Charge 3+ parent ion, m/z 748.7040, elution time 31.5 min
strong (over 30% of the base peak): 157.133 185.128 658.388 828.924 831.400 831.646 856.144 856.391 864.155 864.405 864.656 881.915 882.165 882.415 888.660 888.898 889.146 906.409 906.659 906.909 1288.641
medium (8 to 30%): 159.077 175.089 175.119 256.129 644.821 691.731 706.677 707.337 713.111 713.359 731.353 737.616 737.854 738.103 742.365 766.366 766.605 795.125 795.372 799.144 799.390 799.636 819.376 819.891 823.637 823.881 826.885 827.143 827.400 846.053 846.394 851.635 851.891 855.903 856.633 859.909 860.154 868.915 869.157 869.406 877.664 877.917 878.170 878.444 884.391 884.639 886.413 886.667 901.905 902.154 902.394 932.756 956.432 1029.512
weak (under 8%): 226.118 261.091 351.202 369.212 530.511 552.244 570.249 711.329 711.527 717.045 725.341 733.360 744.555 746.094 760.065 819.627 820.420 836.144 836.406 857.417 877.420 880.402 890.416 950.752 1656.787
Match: GEGGTSVPASLPGGSKEEEEKAK
Reliability: tentative
Peak identities: 733.36: y6+ | 1288.64: y12+ | 644.82: y12++ | 828.92: y16++ | 878.44: y17++ | 1029.51: y21++ | 820.42: y16-NH3++ | 570.25: b7-H2O+ | 159.08: a2+

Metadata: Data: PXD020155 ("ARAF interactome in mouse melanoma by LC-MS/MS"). Material from Mus musculus was analysed. Conditions of this sample: strain: NRAS-mutated mouse melanoma cells; material: cultured melanoma cells; medium: HAM F-12 with 10% fetal bovine serum; extract: anti-ARAF immunoprecipitation, on-bead tryptic digest. The protein sample was treated with trypsin for digestion. Measured on Q Exactive HF-X (HCD).